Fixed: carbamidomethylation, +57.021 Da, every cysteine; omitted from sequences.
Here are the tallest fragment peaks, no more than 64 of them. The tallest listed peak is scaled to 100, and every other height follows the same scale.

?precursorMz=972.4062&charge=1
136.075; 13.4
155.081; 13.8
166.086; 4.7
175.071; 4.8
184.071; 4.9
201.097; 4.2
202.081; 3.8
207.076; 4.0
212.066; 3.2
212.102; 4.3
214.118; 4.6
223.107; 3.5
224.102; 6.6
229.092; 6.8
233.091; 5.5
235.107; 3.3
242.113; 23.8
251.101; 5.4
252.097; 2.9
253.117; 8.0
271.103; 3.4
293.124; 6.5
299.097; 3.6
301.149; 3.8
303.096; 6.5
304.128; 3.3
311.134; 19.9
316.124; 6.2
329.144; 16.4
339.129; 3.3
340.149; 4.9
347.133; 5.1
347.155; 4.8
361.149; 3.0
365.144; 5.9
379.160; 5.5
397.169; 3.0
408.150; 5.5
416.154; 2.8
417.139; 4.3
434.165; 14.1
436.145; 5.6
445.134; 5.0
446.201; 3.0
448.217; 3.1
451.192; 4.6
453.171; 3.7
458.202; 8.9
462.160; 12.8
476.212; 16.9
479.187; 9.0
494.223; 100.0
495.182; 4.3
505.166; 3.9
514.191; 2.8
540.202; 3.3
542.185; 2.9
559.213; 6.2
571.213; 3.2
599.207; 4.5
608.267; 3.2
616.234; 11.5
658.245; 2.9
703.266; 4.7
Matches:
* YSNNPGSSF, very strong
Mods: none
Formula: C42H57N11O16
Explained intensity: 66%
Bond coverage: 7 of 8
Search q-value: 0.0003
Protein match: Membrane-spanning 4-domains subfamily A member 7 (MS4A7, Q9GZW8)
Neutral mass: 971.399 Da
Identified fragments: 136.08 = imm. Y; 155.08 = PG internal; 166.09 = y1; 175.07 = SS internal; 184.07 = SN-H2O internal; 201.10 = NN-CO internal; 202.08 = SN internal; 212.10 = NP internal; 223.11 = a2; 224.10 = PGS-H2O internal; 229.09 = NN internal; 235.11 = y2-H2O; 242.11 = PGS internal; 251.10 = b2; 253.12 = y2; 316.12 = SNN internal; 329.14 = PGSS internal; 340.15 = y3; 365.14 = b3; 379.16 = y4-H2O; 397.17 = y4; 451.19 = a4; 462.16 = b4-NH3; 476.21 = y5-H2O; 479.19 = b4; 494.22 = y5; 559.21 = b5-NH3; 608.27 = y6; 616.23 = b6-NH3; 703.27 = b7-NH3

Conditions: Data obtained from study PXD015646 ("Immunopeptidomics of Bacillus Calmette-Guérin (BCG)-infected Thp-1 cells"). Sample details: organism: Homo sapiens infected with Mycobacterium bovis BCG; strain: THP-1; material: macrophage-like cells (PMA-differentiated); treatment: infection with BCG-GFP; extract: HLA class I-bound peptides (W6/32 immunoprecipitation); fraction: pooled odd HPLC fractions. Take into account that no protease digestion was applied to these peptides. Measured on Orbitrap Fusion Lumos.